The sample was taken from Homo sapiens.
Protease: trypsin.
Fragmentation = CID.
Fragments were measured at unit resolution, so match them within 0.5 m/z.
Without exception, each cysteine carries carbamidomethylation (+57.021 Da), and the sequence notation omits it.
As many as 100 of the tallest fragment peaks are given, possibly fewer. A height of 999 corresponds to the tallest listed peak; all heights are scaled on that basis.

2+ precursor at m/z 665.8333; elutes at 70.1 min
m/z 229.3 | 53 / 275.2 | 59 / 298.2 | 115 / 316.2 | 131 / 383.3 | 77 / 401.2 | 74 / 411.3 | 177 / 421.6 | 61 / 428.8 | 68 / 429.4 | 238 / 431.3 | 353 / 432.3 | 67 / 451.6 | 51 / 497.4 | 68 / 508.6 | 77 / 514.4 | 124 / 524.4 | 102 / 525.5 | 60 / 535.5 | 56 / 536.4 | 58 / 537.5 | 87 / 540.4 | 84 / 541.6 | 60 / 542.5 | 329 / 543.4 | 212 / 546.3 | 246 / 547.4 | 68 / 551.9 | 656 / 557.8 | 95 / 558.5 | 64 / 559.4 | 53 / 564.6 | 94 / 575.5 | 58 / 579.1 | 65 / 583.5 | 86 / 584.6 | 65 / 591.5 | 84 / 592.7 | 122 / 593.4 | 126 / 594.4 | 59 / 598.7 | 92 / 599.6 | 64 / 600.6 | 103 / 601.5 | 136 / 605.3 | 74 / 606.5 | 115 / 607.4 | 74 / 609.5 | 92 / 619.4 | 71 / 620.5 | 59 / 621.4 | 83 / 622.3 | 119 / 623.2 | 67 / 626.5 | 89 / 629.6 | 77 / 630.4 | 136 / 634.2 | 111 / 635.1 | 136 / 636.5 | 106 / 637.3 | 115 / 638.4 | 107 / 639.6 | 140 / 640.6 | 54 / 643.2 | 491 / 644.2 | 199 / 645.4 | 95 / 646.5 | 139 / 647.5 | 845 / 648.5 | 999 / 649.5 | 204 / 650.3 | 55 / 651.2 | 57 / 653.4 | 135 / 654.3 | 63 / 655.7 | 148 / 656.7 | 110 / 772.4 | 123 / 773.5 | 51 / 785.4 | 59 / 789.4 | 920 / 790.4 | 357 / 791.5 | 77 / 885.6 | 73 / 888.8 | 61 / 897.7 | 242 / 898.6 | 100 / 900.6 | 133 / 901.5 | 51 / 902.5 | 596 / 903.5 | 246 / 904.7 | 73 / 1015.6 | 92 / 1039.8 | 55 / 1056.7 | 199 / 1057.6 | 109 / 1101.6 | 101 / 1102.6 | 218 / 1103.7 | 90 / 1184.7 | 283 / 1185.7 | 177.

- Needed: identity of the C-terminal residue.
  Glutamine [Q].

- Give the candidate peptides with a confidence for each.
  IDSLLENDRQQ [very high, 99%]

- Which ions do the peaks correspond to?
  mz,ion
275.2,y2
431.3,y3
546.3,y4
789.4,y6
902.5,y7
1015.6,y8
1102.6,y9
551.9,y9++
609.5,y10++
229.3,b2
316.2,b3
429.4,b4
542.5,b5
785.4,b7
900.6,b8
1056.7,b9
1184.7,b10
772.4,y6-NH3
298.2,b3-H2O
411.3,b4-H2O
524.4,b5-H2O
653.4,b6-H2O
401.2,a4
514.4,a5
432.3,y3 isotope
547.4,y4 isotope
654.3,b6-H2O isotope
773.5,y6-NH3 isotope
790.4,y6 isotope
901.5,b8 isotope
903.5,y7 isotope
1057.6,b9 isotope
1103.7,y9 isotope
1185.7,b10 isotope

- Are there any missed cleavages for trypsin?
  Number missed: 1, directly after R9.

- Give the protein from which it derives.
  Clusterin (CLU, P10909), residues 159 to 169.

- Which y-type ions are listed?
  y2, y3, y4, y6, y7, y8, y9 and y10.